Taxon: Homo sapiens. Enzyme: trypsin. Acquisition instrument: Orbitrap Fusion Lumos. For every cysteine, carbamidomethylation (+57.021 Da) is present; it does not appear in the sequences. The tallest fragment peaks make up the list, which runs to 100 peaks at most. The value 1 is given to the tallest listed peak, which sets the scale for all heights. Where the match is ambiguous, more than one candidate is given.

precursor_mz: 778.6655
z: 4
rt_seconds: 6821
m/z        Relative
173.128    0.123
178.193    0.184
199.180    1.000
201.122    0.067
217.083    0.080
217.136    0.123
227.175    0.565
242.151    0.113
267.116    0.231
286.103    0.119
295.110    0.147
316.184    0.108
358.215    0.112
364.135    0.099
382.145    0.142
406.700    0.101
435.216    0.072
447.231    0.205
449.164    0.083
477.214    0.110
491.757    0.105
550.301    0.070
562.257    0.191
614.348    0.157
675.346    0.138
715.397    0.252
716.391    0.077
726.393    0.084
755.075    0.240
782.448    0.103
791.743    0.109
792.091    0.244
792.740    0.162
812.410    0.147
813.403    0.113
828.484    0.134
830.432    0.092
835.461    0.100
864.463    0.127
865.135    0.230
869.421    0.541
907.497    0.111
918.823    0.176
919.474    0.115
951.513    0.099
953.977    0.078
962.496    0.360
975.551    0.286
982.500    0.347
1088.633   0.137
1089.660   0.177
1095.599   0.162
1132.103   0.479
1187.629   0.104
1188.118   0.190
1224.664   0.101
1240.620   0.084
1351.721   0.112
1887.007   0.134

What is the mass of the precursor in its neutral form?
In daltons, 3110.633, from (m/z − 1.00728) × 4.

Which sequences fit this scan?
1) IIMYSIQPQHSHLVIQQLLGHLDANSR (0.99)

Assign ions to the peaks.
173.128: int SI-CO; 199.180: a2+; 201.122: int SI; 227.175: b2+; 242.151: int IQ; 267.116: int MY-CO; 295.110: int MY; 358.215: b3+; 364.135: int MYS-H2O; 382.145: int MYS; 406.700: y7++; 435.216: y8++; 447.231: y4+; 491.757: y9++; 562.257: y5+; 675.346: y6+; 755.075: y20+++; 782.448: y14++; 812.410: y7+; 835.461: y22+++; 864.463: y23+++; 869.421: y8+; 907.497: y16++; 918.823: y24+++; 962.496: y25+++; 982.500: y9+; 1095.599: y10+; 1132.103: y20++; 1187.629: y21-NH3++; 1351.721: y12+
Looks chimeric with: DTSYLFITGPDVVK (2+, m/z 777.90): 217.083: b2+; 614.348: y6+; 715.397: y7+; 828.484: y8+; 975.551: y9+; 1088.633: y10+